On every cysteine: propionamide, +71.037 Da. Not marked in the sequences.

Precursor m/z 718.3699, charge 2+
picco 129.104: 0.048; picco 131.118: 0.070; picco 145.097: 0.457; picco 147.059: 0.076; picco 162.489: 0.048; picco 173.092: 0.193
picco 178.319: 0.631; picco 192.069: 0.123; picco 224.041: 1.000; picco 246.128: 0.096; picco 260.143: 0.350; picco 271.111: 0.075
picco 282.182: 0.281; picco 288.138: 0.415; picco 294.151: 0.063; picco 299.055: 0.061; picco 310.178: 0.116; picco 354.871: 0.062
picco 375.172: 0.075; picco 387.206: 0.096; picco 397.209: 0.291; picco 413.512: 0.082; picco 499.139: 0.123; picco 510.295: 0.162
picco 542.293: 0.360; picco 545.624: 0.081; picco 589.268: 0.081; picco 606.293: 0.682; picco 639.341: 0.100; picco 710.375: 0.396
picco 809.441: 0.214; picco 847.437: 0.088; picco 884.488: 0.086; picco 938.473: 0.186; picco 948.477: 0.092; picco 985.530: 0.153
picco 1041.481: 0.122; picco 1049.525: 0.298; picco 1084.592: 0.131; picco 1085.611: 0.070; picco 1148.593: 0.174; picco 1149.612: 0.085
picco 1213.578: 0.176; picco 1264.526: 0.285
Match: LCVTTQLPTNM(ox)K [99%]
Mods: oxidation on M11; Formula: C60H106N16O20S2; Observed mass: 1434.725 Da; Order not fixed by the main ion series: L1-C2, Q6-L7, P8-N10, M11-K12
Peak assignments: 129.104 is y1-H2O | 260.143 is a2 | 288.138 is b2 | 294.151 is y2 | 375.172 is CVT internal | 387.206 is b3 | 542.293 is y5-CH4SO | 589.268 is y5-NH3 | 606.293 is y5 | 847.437 is y7 | 884.488 is y8-CH4SO | 948.477 is y8 | 985.530 is y9-CH4SO | 1049.525 is y9 | 1148.593 is y10

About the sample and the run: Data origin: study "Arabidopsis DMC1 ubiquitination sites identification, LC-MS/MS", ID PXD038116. The study asks how the meiotic recombinase DMC1 of Arabidopsis is ubiquitinated and degraded. Recombinant DMC1 expressed in and purified from E. coli was ubiquitinated in vitro and analysed by LC-MS/MS to map ubiquitinated lysines. Recorded for this sample: organism: Arabidopsis thaliana; material: recombinant DMC1 protein purified from Escherichia coli; treatment: in vitro ubiquitination assay. Proteolysis: trypsin. Instrument = Orbitrap Fusion Lumos.